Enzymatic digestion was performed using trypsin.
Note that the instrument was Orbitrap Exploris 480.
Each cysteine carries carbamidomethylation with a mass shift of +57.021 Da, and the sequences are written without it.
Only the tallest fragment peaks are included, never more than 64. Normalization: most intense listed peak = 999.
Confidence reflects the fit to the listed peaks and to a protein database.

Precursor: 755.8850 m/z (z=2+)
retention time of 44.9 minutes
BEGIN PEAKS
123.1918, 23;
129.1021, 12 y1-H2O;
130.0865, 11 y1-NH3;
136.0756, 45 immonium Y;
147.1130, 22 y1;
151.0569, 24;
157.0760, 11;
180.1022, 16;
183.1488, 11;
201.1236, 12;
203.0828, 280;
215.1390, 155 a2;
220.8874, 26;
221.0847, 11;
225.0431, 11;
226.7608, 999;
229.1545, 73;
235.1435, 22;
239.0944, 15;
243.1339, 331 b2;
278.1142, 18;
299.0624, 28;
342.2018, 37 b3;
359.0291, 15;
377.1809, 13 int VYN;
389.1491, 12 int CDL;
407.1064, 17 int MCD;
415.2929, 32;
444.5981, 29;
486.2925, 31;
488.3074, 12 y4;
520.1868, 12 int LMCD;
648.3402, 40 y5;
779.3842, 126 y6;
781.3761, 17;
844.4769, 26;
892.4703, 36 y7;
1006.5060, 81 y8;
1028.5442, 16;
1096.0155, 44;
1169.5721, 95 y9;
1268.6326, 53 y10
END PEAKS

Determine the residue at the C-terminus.
Residue: lysine (K).

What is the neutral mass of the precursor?
Taking the proton mass 1.00728 off the m/z and then multiplying by 2 gives 1509.755 Da.

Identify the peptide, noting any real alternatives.
#1 IEVYNLMCDLLK (prob. 0.99)